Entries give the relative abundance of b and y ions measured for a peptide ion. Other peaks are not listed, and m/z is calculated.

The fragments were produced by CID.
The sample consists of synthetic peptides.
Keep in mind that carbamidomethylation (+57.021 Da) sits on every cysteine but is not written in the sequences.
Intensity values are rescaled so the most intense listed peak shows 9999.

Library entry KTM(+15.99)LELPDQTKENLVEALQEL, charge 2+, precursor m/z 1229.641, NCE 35
[377.185, 41] b3
[389.203, 275] y3
[490.269, 337] b4
[502.287, 463] y4
[573.324, 306] y5
[587.295, 205] b10^2
[619.312, 844] b5
[643.354, 111] y11^2
[651.342, 416] b11^2
[702.367, 2282] y6
[732.396, 3703] b6
[801.435, 441] y7
[815.420, 198] y14^2
[829.427, 521] b14^2
[829.449, 521] b7
[914.519, 427] y8
[944.476, 2641] b8
[979.001, 391] b17^2
[1028.562, 904] y9
[1041.552, 245] y18^2
[1072.534, 671] b9
[1099.572, 9999] b19^2
[1157.605, 552] y10
[1165.593, 2203] y20^2
[1173.582, 1542] b10
[1285.700, 675] y11
[1301.677, 495] b11
[1386.747, 517] y12
[1430.720, 428] b12
[1514.806, 1162] y13
[1544.762, 310] b13
[1629.833, 173] y14
[1657.847, 472] b14
[1726.886, 2358] y15
[1756.915, 841] b15
[1839.970, 712] y16
[1885.958, 420] b16
[1956.995, 169] b17
[1969.012, 97] y17

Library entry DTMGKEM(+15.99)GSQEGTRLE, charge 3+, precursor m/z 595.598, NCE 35
[209.126, 100] y3^2
[217.082, 1174] b2
[261.145, 986] y2
[267.123, 66] b5^2
[288.161, 122] y5^2
[348.122, 378] b3
[352.682, 334] y6^2
[405.144, 614] b4
[405.162, 614] b7^2
[416.712, 929] y7^2
[417.246, 1568] y3
[433.673, 593] b8^2
[460.228, 514] y8^2
[477.189, 1678] b9^2
[518.293, 2627] y4
[533.239, 2148] b5
[541.218, 3315] b10^2
[562.256, 1553] y10^2
[575.315, 9174] y5
[605.739, 3098] b11^2
[626.777, 654] y11^2
[634.250, 1621] b12^2
[662.281, 695] b6
[684.774, 620] b13^2
[690.825, 1179] y12^2
[704.357, 5078] y6
[719.336, 7904] y13^2
[762.825, 3586] b14^2
[784.856, 9999] y14^2
[809.317, 857] b7
[819.367, 8691] b15^2
[832.416, 1571] y7
[835.380, 222] y15^2
[866.338, 546] b8
[919.448, 192] y8
[953.370, 1123] b9
[976.469, 235] y9
[1081.429, 327] b10
[1123.505, 9] y10
[1210.471, 17] b11
[1252.547, 10] y11
[1267.493, 6] b12

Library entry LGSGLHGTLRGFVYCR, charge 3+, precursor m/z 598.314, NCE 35
[171.113, 91] b2
[175.119, 231] y1
[258.145, 233] b3
[283.158, 794] b6^2
[299.144, 194] y4^2
[315.166, 313] b4
[335.150, 115] y2
[362.193, 92] b8^2
[372.679, 219] y5^2
[401.189, 850] y6^2
[428.250, 640] b5
[479.240, 349] y7^2
[496.785, 806] b10^2
[498.213, 654] y3
[525.296, 954] b11^2
[535.782, 1182] y8^2
[565.309, 1522] b6
[586.306, 9999] y9^2
[614.816, 5346] y10^2
[622.331, 340] b7
[648.365, 371] b13^2
[683.346, 9345] y11^2
[723.378, 373] b8
[729.896, 238] b14^2
[739.888, 1350] y12^2
[744.350, 446] y5
[768.399, 3232] y13^2
[801.371, 840] y6
[809.912, 785] b15^2
[811.915, 3405] y14^2
[836.462, 262] b9
[840.425, 3515] y15^2
[957.472, 99] y7
[992.564, 43] b10
[1049.585, 298] b11
[1070.556, 42] y8
[1171.604, 11] y9
[1228.625, 19] y10
[1295.722, 9] b13
[1365.684, 13] y11

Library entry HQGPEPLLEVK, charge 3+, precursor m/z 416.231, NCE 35
[147.113, 76] y1
[162.077, 27] b3^2
[188.116, 114] y3^2
[210.603, 729] b4^2
[246.181, 353] y2
[266.125, 566] b2
[275.124, 4873] b5^2
[301.200, 143] y5^2
[323.146, 1855] b3
[349.726, 9999] y6^2
[375.224, 457] y3
[380.193, 1503] b7^2
[420.199, 43] b4
[436.735, 301] b8^2
[462.774, 109] y8^2
[488.308, 1798] y4
[491.284, 82] y9^2
[501.256, 371] b9^2
[549.242, 4231] b5
[555.314, 60] y10^2
[601.392, 424] y5
[646.294, 85] b6
[698.445, 3899] y6
[759.378, 108] b7
[827.487, 14] y7

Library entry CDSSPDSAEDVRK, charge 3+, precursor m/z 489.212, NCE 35
[147.113, 129] y1
[152.111, 16] y2^2
[201.645, 312] y3^2
[259.158, 485] y4^2
[276.065, 1330] b2
[303.214, 242] y2
[323.680, 308] y5^2
[359.198, 403] y6^2
[363.097, 512] b3
[402.282, 649] y3
[402.714, 2678] y7^2
[450.129, 368] b4
[460.228, 433] y8^2
[508.754, 4023] y9^2
[517.309, 632] y4
[547.182, 98] b5
[552.270, 2356] y10^2
[595.786, 9999] y11^2
[646.352, 871] y5
[653.299, 1831] y12^2
[662.209, 460] b6
[717.389, 185] y6
[749.241, 84] b7
[804.421, 239] y7
[820.278, 51] b8
[919.448, 36] y8
[949.320, 36] b9
[1016.501, 51] y9
[1064.347, 53] b10
[1163.416, 13] b11

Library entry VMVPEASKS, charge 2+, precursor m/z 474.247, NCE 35
[231.116, 4953] b2
[234.145, 79] y2
[261.132, 34] y5^2
[309.658, 312] y6^2
[321.177, 77] y3
[330.185, 3325] b3
[359.193, 1133] y7^2
[392.214, 187] y4
[421.726, 480] b8^2
[424.713, 106] y8^2
[427.237, 67] b4
[521.257, 99] y5
[556.280, 88] b5
[618.309, 9999] y6
[627.317, 179] b6
[714.349, 262] b7
[717.378, 4907] y7
[842.444, 215] b8
[848.418, 242] y8

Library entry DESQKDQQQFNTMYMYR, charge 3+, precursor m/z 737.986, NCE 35
[235.115, 121] y3^2
[245.077, 2278] b2
[332.109, 1079] b3
[338.182, 1842] y2
[352.148, 242] b6^2
[382.167, 75] y5^2
[416.178, 944] b7^2
[460.167, 1979] b4
[469.223, 4621] y3
[480.207, 2988] b8^2
[544.236, 7128] b9^2
[563.246, 1778] y8^2
[588.262, 3227] b5
[617.770, 9999] b10^2
[627.276, 1752] y9^2
[632.286, 9794] y4
[674.792, 8105] b11^2
[691.305, 1742] y10^2
[703.289, 2374] b6
[725.316, 4707] b12^2
[755.334, 625] y11^2
[763.327, 7416] y5
[790.836, 5419] b13^2
[812.848, 1008] y12^2
[831.348, 3327] b7
[864.374, 8437] y6
[872.368, 2946] b14^2
[876.895, 2370] y13^2
[937.888, 1044] b15^2
[940.925, 1120] y14^2
[959.406, 2719] b8
[978.417, 7563] y7
[984.441, 8940] y15^2
[1019.419, 2873] b16^2
[1087.465, 2384] b9
[1125.486, 4602] y8
[1234.533, 953] b10
[1253.544, 1297] y9
[1348.576, 257] b11
[1381.603, 119] y10